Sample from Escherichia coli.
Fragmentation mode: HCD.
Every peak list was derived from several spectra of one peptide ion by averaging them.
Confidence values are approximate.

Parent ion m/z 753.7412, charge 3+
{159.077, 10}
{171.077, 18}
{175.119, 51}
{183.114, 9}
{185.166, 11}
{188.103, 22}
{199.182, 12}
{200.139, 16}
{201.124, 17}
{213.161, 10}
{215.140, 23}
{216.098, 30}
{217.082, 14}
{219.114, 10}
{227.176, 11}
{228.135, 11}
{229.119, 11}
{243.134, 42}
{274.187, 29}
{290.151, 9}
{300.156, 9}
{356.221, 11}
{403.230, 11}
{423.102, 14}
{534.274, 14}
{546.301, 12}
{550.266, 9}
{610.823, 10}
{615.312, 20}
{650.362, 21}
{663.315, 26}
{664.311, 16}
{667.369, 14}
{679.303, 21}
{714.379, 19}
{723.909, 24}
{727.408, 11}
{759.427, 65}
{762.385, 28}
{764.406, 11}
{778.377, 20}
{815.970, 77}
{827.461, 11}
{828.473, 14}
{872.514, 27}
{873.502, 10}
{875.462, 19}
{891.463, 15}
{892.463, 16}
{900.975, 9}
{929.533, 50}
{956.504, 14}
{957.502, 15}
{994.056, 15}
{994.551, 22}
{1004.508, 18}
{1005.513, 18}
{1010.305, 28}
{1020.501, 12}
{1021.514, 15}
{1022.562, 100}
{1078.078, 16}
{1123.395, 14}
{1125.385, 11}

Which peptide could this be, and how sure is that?
NTGENLLALLEGRLDNVVYR - very high

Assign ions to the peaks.
175.119: y1
188.103: a2
216.098: b2
300.156: internal-LEG
356.221: internal-LLE
546.301: y9(2+)
610.823: y10(2+)
650.362: y5
667.369: y11(2+)
723.909: y12(2+)
759.427: y13(2+)
815.970: y14(2+)
872.514: y15(2+)
929.533: y16(2+)
994.056: y17(2+)
994.551: y17(2+)+i
1022.562: y18(2+)

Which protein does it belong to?
Small ribosomal subunit protein uS4 (rpsD, P0A7V8), residues 85 to 104.